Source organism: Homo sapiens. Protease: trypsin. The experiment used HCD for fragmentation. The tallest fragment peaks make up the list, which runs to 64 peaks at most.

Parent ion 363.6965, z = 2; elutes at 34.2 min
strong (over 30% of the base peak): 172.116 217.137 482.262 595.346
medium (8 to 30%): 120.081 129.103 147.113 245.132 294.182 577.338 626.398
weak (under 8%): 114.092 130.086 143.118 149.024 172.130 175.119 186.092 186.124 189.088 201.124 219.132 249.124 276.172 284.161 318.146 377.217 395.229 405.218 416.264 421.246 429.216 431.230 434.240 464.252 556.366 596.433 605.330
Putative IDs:
- MLSTFK (prob. 0.99)
Elemental formula: C33H55N7O9S | Theoretical neutral mass: 725.3782 Da | Precursor error: +0.3 ppm | Protein's organism: Homo sapiens | Residues whose order the peaks leave open: none
Marked peaks:
| m/z | ion |
|---|---|
| 120.081 | immonium F |
| 129.103 | y1-H2O |
| 130.086 | y1-NH3 |
| 147.113 | y1 |
| 189.088 | int ST |
| 201.124 | int LS |
| 217.137 | a2 |
| 245.132 | b2 |
| 249.124 | int TF |
| 276.172 | y2-H2O |
| 294.182 | y2 |
| 377.217 | y3-H2O |
| 395.229 | y3 |
| 464.252 | y4-H2O |
| 482.262 | y4 |
| 577.338 | y5-H2O |
| 595.346 | y5 |